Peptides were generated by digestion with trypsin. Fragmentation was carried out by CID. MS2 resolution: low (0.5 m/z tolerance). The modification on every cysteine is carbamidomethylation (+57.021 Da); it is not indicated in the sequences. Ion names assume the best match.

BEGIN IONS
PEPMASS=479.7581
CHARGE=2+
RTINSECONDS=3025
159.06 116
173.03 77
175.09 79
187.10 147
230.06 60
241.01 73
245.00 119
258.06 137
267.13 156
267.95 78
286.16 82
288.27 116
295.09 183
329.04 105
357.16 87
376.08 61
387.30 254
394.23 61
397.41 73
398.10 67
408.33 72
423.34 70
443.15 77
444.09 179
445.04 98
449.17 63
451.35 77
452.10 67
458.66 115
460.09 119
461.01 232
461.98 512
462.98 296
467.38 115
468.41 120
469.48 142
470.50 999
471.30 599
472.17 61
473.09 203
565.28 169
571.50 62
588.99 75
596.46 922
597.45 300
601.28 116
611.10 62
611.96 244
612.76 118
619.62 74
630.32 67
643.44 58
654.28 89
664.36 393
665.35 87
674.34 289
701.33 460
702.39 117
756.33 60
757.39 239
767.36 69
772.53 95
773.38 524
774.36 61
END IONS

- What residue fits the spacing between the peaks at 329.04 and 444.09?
  Peak-to-peak difference 115.05; matches aspartate (D), residue mass 115.03.

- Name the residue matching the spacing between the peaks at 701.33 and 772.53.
  A gap of 71.20 fits alanine (A), residue mass 71.04.

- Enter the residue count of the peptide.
  Residues: 8.

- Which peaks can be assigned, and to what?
  175.09 y(1)
288.27 y(2)
630.32 y(5)
701.33 y(6)
772.53 y(7)
258.06 b(2)
329.04 b(3)
444.09 b(4)
654.28 b(6)-NH3
767.36 b(7)-NH3
230.06 a(2)
756.33 a(7)
470.50 precursor-H2O(2+)
702.39 y(6) M+1

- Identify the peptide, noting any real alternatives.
  WAADNLLR [0.98]

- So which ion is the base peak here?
  At m/z 470.50: precursor-H2O(2+), corresponding to the whole peptide after loss of water.

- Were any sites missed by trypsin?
  None present.

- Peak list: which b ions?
  b2, b3 and b4.

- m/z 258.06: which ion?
  m/z 258.06, ion b(2), the first 2 residues (WA), charge 1+.